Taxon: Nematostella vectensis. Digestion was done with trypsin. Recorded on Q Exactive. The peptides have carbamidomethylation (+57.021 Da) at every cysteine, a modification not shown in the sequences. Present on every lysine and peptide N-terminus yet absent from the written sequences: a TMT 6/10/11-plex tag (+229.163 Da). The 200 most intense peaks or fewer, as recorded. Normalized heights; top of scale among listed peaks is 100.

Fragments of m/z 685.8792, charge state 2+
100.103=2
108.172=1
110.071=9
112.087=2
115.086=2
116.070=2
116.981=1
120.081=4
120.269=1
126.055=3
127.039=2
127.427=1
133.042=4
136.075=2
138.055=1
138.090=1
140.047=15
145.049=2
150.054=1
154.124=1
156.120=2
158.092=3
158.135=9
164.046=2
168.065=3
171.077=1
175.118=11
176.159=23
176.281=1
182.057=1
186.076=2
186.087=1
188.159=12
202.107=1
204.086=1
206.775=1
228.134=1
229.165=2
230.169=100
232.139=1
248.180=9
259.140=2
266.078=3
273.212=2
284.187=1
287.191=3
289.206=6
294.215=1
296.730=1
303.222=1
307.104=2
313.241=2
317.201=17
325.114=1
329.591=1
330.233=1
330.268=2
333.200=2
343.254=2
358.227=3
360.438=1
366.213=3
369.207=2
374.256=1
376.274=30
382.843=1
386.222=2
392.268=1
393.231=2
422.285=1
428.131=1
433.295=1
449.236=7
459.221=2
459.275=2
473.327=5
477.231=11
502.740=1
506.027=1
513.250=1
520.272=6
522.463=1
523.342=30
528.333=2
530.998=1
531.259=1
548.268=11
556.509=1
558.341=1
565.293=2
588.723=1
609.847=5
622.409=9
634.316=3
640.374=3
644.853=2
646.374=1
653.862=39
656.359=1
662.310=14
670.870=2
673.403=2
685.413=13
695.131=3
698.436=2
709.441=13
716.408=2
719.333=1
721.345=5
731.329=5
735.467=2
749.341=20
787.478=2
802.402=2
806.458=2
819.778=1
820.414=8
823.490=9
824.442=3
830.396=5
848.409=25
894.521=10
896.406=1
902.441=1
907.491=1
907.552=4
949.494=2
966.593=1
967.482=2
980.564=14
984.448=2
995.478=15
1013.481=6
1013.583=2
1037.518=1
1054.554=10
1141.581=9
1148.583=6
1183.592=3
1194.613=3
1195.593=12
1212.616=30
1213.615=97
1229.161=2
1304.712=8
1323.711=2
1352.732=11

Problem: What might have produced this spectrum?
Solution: SCANSVFK (firm, 99%)

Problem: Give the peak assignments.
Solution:
mz,ion
230.169,cleaved tag
523.342,y(2)
376.274,y(1)
848.409,b(6)
749.341,b(5)
317.201,b(1)
995.478,b(7)
662.310,b(4)
709.441,y(4)
548.268,b(3)
477.231,b(2)
894.521,y(6)
1054.554,y(7)
823.490,y(5)
622.409,y(3)
820.414,a(6)
449.236,a(2)
289.206,a(1)
520.272,a(3)
721.345,a(5)
830.396,b(6)-H2O
731.329,b(5)-H2O
120.081,imm. F
133.042,imm. C(cam)
634.316,a(4)
806.458,y(5)-NH3
967.482,a(7)
459.221,b(2)-H2O
1037.518,y(7)-NH3